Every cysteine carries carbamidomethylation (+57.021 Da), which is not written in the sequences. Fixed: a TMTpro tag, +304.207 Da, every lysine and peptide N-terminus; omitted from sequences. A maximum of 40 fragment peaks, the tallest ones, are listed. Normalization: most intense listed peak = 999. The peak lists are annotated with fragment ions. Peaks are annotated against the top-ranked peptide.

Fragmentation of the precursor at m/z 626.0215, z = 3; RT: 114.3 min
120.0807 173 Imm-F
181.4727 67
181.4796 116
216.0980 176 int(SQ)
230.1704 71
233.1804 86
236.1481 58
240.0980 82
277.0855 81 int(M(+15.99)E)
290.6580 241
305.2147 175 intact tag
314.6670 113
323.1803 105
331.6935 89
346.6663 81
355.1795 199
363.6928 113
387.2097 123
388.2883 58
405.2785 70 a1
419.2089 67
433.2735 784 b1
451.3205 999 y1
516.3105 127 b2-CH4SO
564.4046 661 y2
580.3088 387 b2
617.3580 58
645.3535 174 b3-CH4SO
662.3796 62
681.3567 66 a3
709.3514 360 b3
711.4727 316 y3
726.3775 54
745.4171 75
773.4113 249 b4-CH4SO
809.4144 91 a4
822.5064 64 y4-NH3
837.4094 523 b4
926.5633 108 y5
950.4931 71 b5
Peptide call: QM(+15.99)EQISQFLK
Posterior probability: 0.99
PTMs: oxidation on M2 | Cleavages seen: 8 of 9 | Observed mass: 1875.043 Da

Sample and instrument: The study covers Homo sapiens and Mus musculus. Recorded for this sample: run type: fraction series; material: hippocampus; tmt channels: wild type and Crbn knockout mice (4 each); fraction: 14. Proteins were cut into peptides with trypsin. Data were collected with HCD fragmentation on Orbitrap Eclipse.